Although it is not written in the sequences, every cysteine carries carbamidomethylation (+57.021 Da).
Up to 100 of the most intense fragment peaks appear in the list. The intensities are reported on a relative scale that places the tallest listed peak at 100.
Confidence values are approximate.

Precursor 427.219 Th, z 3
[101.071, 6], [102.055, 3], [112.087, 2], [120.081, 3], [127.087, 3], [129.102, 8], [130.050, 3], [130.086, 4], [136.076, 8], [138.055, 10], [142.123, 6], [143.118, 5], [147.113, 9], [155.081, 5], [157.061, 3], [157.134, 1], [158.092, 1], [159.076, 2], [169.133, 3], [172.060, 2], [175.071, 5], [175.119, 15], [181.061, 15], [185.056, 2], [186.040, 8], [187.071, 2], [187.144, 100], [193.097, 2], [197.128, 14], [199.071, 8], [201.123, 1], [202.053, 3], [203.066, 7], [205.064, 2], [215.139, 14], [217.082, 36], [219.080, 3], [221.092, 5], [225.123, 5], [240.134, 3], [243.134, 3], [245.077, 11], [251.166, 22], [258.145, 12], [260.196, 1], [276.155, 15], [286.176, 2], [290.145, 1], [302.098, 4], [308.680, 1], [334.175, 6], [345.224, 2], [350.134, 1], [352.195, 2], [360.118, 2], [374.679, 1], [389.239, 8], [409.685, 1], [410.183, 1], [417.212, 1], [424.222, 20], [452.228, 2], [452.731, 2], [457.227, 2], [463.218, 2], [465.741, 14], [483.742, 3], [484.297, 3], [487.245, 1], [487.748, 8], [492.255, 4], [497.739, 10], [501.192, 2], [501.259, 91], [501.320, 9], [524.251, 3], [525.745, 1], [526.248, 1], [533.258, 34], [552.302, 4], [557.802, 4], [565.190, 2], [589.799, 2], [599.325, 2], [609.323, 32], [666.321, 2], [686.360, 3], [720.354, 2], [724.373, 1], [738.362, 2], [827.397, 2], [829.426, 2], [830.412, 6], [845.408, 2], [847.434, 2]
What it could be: {"TIAM[Oxidation]GSSDGLRR": 0.99}
Mods: oxidation on M4 | Elemental formula: C50H90N18O19S | Intensity explained: 53% | Precursor neutral mass: 1278.635 Da | Order not shown by the fragments: G5-S6, G9-R11
Fragment annotation: imm. R-NH3 112.087; y1-NH3 158.092; y1 175.119; a2 187.144; b2-H2O 197.128; b2 215.139; y4++ 251.166; b3 286.176; y5++ 308.680; y6++ 352.195; y8++ 424.222; y9-CH4SO++ 465.741; y4-NH3 484.297; y9++ 497.739; y10-CH4SO++ 501.259; y4 501.320; y10-H2O++ 524.251; y10++ 533.258; y11-CH4SO++ 557.802; y11++ 589.799; y5-NH3 599.325; y6-NH3 686.360; y8-H2O 829.426; y8-NH3 830.412; y8 847.434

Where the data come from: Cleavage enzyme: trypsin. The instrument was Q Exactive HF.